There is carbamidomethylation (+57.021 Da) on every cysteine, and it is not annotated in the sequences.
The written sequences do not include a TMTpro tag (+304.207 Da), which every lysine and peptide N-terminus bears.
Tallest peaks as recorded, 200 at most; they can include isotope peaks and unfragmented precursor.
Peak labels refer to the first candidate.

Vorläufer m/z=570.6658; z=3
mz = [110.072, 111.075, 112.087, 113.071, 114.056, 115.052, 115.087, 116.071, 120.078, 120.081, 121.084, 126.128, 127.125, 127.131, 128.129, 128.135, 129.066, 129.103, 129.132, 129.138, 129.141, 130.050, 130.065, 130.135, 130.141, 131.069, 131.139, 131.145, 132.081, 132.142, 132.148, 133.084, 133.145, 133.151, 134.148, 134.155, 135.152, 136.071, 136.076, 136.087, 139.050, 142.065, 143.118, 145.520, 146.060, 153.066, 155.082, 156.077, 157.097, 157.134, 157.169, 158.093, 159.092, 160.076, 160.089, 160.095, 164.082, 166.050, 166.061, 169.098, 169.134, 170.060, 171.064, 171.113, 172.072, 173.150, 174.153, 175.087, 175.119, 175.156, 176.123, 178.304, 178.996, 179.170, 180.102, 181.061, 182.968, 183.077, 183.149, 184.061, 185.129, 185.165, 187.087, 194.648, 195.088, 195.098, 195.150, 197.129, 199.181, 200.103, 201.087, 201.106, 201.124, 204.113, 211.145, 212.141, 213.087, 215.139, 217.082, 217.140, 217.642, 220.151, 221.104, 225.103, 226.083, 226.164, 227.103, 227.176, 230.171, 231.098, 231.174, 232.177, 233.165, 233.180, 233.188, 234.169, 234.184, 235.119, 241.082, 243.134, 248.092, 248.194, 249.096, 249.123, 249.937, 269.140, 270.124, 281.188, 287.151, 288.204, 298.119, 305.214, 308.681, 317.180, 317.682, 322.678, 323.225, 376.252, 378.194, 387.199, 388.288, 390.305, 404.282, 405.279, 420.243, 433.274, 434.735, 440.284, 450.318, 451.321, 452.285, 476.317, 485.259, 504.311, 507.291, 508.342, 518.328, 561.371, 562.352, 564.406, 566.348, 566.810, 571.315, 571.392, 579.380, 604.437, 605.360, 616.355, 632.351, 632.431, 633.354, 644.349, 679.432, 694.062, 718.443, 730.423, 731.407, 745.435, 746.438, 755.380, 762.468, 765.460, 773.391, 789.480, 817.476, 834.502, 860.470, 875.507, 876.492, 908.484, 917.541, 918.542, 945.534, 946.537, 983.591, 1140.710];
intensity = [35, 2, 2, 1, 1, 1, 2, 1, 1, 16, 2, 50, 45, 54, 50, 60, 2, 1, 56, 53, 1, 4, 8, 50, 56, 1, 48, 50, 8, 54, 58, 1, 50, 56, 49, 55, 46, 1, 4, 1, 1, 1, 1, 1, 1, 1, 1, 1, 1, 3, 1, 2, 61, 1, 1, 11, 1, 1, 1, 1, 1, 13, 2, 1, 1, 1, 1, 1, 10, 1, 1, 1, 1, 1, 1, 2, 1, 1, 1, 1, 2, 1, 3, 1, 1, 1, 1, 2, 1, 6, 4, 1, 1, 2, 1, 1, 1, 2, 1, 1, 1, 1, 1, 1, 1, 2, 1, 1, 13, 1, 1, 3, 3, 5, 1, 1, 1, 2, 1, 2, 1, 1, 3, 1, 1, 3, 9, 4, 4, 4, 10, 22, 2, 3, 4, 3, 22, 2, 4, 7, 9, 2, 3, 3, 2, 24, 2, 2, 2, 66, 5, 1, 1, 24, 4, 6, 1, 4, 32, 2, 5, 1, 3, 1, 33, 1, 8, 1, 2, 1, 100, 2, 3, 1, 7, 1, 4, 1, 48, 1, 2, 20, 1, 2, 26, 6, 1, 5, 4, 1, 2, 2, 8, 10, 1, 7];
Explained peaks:
126.128,tag reporter
127.125,tag reporter
127.131,tag reporter
128.129,tag reporter
128.135,tag reporter
129.132,tag reporter
129.138,tag reporter
129.141,tag reporter
130.135,tag reporter
130.141,tag reporter
131.139,tag reporter
131.145,tag reporter
132.142,tag reporter
132.148,tag reporter
133.145,tag reporter
133.151,tag reporter
134.148,tag reporter
134.155,tag reporter
135.152,tag reporter
157.134,int. LA-CO
159.092,imm W
160.095,imm W 13C
183.077,int. AE-H2O
185.129,int. LA
200.103,int. AQ
201.087,int. AE
201.106,int. AQ 13C
215.139,int. EL-CO
226.164,y1^2
243.134,int. EL
305.214,intact tag
405.279,a1
433.274,b1
451.321,y1
476.317,a2
504.311,b2
561.371,y2-H2O
562.352,y2-NH3
579.380,y2
605.360,a3
633.354,b3
718.443,a4
746.438,b4
765.460,y3
789.480,a5
817.476,b5
875.507,y4-H2O
876.492,y4-NH3
917.541,a6
945.534,b6
Likeliest peptide: QAELAQWQK, 0.99
Modified residues: only the fixed ones | Formula: C65[13C]14H126N16[15N]4O21 | Calculated monoisotopic mass: 1708.9757 Da | Error: -0.1 ppm | Share of listed intensity explained: 79% | Cleavages seen: 8 of 8 | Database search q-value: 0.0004 | Species: Homo sapiens | Residues the ladder does not order: none

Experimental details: organism=Homo sapiens. The proteins had been digested by trypsin. Instrument: Q Exactive HF-X. Processing: isotope clusters collapsed and converted to charge 1; other peaks left as measured.